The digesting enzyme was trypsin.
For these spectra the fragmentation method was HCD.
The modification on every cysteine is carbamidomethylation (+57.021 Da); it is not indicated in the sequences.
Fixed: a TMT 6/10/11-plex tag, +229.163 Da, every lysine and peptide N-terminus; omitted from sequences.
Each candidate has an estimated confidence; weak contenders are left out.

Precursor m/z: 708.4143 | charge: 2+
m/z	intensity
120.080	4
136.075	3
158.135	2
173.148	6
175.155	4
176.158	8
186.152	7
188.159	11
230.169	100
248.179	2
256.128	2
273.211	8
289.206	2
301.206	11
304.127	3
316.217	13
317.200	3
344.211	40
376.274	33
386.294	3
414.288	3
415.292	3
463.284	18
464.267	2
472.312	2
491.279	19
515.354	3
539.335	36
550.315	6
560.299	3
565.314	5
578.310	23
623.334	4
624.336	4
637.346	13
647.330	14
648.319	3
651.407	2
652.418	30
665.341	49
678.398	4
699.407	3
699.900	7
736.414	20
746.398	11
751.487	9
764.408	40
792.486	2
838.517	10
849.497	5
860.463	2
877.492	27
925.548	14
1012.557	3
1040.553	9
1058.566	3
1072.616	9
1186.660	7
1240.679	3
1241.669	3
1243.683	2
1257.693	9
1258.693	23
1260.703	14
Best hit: NFSSVLYK
How sure: firm, 99%
PTMs: only the fixed ones; Explained intensity: 75%; Bonds covered: 7 of 7; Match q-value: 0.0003
Marked peaks: 120.080 = F immonium, 136.075 = Y immonium, 230.169 = cleaved tag, 316.217 = a1, 344.211 = b1, 376.274 = y1, 491.279 = b2, 539.335 = y2, 550.315 = a3, 560.299 = b3-H2O, 578.310 = b3, 637.346 = a4, 647.330 = b4-H2O, 648.319 = b4-NH3, 652.418 = y3, 665.341 = b4, 699.407 = prec-H2O++, 699.900 = prec-NH3++, 736.414 = a5, 746.398 = b5-H2O, 751.487 = y4, 764.408 = b5, 838.517 = y5, 849.497 = a6, 860.463 = b6-NH3, 877.492 = b6, 925.548 = y6, 1012.557 = a7, 1040.553 = b7, 1072.616 = y7